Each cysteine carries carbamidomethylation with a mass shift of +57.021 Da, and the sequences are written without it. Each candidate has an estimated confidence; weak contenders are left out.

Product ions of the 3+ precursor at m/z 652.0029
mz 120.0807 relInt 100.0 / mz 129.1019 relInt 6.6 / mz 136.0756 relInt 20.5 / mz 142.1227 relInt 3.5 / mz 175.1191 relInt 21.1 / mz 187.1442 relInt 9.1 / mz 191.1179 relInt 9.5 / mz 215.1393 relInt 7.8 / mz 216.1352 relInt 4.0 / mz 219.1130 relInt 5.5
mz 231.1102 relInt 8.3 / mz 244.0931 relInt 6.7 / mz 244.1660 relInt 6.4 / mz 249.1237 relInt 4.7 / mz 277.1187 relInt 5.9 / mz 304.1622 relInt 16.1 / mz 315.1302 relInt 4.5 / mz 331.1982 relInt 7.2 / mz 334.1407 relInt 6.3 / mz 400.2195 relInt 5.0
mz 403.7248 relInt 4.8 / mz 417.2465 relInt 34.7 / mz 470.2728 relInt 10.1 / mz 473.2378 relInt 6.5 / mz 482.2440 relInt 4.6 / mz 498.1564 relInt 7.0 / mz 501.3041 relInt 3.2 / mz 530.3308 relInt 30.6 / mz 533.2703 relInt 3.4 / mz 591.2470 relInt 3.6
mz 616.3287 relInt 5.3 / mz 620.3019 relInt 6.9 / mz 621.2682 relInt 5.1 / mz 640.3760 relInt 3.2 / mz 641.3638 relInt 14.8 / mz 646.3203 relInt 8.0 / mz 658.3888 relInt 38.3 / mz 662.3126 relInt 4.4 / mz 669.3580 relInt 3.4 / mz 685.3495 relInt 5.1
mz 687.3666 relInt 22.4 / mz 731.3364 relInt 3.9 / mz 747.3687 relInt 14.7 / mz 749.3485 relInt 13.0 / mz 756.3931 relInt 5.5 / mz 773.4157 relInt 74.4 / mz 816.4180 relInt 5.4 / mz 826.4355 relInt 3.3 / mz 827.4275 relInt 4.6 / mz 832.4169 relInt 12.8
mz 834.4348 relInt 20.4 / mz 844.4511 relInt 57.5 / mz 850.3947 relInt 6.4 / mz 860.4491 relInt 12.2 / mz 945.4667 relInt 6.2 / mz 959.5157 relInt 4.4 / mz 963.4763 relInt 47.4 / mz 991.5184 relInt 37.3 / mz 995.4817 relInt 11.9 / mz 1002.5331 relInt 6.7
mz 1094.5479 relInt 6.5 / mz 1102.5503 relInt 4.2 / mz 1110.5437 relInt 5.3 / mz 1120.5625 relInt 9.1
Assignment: LTSKADAFEFADQILER
Assignment confidence: 0.99
Mods: none
Chemical formula: C87H136N22O29
Monoisotopic mass: 1952.9844 Da
Precursor error: +1.3 ppm
Backbone bonds with an ion: 13 of 16
From protein: TPM domain-containing protein (KIW84_064017, A0A9D4WBK9)
Order not shown by the fragments: L1-T2, S3-A5
Labelled peaks: 175.1191 y1, 304.1622 y2, 417.2465 y3, 530.3308 y4, 658.3888 y5, 773.4157 y6, 844.4511 y7, 991.5184 y8, 1120.5625 y9, 215.1393 b2, 501.3041 b5, 616.3287 b6, 687.3666 b7, 834.4348 b8, 963.4763 b9, 482.2440 b9++, 1110.5437 b10, 400.2195 y3-NH3, 640.3760 y5-H2O, 641.3638 y5-NH3, 756.3931 y6-NH3, 826.4355 y7-H2O, 827.4275 y7-NH3, 1102.5503 y9-H2O, 669.3580 b7-H2O, 816.4180 b8-H2O, 945.4667 b9-H2O, 473.2378 b9-H2O++, 187.1442 a2, 646.3203 precursor-NH3+++, 191.1179 internal AF-CO, 216.1352 internal SK, 219.1130 internal AF, 244.0931 internal DQ, 249.1237 internal FE-CO, 277.1187 internal FE, 315.1302 internal ADQ, 334.1407 internal DAF, 120.0807 F immonium

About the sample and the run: The sample material stems from Lathyrus oleraceus. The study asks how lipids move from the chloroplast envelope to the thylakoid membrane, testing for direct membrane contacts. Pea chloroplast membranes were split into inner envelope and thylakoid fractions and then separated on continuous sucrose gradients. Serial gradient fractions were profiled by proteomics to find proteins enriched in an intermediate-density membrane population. Conditions of this sample: material: chloroplast membrane fraction; extract: sucrose gradient membrane fraction, in-gel tryptic digest. The proteins had been digested by trypsin. The measurements were made on Orbitrap Eclipse.